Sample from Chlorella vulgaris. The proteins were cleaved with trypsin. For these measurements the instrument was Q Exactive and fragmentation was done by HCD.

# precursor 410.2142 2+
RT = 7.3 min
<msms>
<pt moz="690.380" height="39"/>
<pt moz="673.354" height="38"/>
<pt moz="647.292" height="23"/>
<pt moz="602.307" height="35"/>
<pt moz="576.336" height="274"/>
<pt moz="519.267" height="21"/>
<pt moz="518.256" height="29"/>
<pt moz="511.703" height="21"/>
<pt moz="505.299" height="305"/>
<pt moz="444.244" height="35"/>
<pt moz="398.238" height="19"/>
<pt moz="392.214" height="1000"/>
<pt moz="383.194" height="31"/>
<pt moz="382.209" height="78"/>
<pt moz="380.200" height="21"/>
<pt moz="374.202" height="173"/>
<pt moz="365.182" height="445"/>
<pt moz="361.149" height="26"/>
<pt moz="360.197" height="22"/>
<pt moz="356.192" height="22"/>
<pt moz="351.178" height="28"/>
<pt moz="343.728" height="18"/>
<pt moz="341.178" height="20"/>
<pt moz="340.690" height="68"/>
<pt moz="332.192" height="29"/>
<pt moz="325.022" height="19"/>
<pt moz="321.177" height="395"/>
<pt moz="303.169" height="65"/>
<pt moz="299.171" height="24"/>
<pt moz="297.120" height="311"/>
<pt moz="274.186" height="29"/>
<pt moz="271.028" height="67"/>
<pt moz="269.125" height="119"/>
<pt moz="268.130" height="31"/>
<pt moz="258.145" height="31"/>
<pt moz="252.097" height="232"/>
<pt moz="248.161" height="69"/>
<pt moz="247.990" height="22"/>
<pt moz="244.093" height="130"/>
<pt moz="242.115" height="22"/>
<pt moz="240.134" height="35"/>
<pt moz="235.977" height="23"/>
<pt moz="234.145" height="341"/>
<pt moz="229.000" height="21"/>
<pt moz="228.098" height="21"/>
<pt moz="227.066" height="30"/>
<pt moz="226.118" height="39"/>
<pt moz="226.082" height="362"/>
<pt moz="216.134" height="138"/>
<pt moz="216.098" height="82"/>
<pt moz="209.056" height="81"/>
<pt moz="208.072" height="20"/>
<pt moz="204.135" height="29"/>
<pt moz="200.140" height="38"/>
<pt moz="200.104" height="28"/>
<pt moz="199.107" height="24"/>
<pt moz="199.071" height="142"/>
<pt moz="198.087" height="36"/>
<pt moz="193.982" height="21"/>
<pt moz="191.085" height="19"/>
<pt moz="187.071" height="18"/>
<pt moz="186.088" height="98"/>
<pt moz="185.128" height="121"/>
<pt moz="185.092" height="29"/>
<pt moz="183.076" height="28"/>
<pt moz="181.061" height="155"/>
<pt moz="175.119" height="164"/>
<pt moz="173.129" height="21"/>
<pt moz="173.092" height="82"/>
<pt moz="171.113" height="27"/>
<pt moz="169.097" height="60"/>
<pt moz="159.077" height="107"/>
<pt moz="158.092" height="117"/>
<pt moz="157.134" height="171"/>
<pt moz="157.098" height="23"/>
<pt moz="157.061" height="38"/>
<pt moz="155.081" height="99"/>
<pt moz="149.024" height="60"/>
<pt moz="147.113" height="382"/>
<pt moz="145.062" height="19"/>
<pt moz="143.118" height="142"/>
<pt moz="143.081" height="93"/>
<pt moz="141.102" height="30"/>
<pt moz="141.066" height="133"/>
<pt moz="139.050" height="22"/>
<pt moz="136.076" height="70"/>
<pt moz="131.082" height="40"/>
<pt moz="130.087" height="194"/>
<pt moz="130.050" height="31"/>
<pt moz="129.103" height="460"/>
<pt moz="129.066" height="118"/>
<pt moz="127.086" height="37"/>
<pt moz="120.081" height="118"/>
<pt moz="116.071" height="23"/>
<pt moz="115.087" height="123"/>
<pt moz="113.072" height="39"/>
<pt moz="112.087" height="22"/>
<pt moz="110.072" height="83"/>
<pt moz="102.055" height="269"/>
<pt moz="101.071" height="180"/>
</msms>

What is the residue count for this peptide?
Length: 8 residues.

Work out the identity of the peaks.
y1 +K at 147.11, y2 +S at 234.15, y3 +S at 321.18, y4 +A at 392.21, y5 +I at 505.30, y6 +A at 576.34, y7 +N at 690.38, b2 +EN at 244.09, y1-H2O at 129.10, y1-NH3 at 130.09, y2-H2O at 216.13, y3-H2O at 303.17, y4-H2O at 374.20, y7-NH3 at 673.35, b2-H2O at 226.08, b2-NH3 at 227.07, b3-H2O at 297.12, a1 at 102.06, a2 at 216.10, internal-AS-CO at 131.08, internal-AS-H2O at 141.07, internal-AI-CO at 157.13, internal-NA-CO at 158.09, internal-AS at 159.08, internal-AI at 185.13, internal-NA at 186.09, internal-NAI at 299.17

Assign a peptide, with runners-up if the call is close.
ENAIASSK
Probability: 99%
Alternative assignments: nothing close

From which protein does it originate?
Uncharacterized protein (D9Q98_002399, A0A9D4TWB6), residues 96 to 103.

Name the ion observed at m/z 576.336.
That peak, m/z 576.336, is y6: the last 6 residues (AIASSK), charge 1+.

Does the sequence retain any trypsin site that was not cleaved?
No missed sites.